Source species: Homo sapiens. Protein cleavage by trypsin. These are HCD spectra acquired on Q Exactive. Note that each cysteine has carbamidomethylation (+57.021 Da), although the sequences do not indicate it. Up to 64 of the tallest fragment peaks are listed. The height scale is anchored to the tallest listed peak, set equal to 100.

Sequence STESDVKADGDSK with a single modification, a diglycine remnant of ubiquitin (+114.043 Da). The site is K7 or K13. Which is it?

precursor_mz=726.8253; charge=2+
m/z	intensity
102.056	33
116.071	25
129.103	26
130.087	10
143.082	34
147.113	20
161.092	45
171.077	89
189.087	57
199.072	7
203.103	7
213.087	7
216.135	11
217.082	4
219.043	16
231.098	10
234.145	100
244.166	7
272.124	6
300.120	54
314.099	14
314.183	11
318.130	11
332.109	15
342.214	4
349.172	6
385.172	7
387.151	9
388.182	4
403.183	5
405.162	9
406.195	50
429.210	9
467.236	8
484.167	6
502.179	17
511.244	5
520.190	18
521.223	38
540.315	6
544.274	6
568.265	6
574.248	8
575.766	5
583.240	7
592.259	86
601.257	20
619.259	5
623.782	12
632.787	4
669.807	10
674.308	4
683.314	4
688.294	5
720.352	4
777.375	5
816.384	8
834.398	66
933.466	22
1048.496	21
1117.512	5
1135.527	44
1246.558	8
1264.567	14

There is a fit between y2 at 234.145, y4 at 406.195 and y6 at 592.259 and K7, and none between y2 at 234.145, y4 at 406.195 and y6 at 592.259 and K13. The modification is located at K7, i.e. STESDVK(+114.04)ADGDSK.

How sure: high, 99%
Fragment assignments: 234.145 [y2] | 171.077 [b2-H2O] | 592.259 [y6] | 834.398 [y7] | 189.087 [b2] | 300.120 [b3-H2O] | 406.195 [y4] | 161.092 [a2] | 1135.527 [y10] | 521.223 [y5] | 102.056 [immonium E] | 129.103 [y1-H2O] | 933.466 [y8] | 1048.496 [y9] | 147.113 [y1] | 520.190 [b5] | 502.179 [b5-H2O] | 332.109 [ESD internal] | 1264.567 [y11] | 314.099 [ESD-H2O internal] | 623.782 [y11-H2O²⁺] | 216.135 [y2-H2O] | 318.130 [b3] | 314.183 [K(+114.04)A internal] | 231.098 [TE internal] | 130.087 [y1-NH3] | 405.162 [b4] | 429.210 [K(+114.04)AD internal] | 387.151 [b4-H2O] | 1246.558 [y11-H2O] | 574.248 [y6-H2O] | 816.384 [y7-H2O] | 467.236 [y8²⁺] | 199.072 [ES-H2O internal] | 213.087 [TE-H2O internal] | 203.103 [TE-CO internal] | 568.265 [y10²⁺] | 544.274 [SDVK(+114.04) internal] | 349.172 [y3] | 1117.512 [y10-H2O] | 619.259 [b6] | 217.082 [ES internal] | 674.308 [y12-H2O²⁺] | 342.214 [VK(+114.04) internal] | 388.182 [y4-H2O] | 683.314 [y12²⁺] | 632.787 [y11²⁺]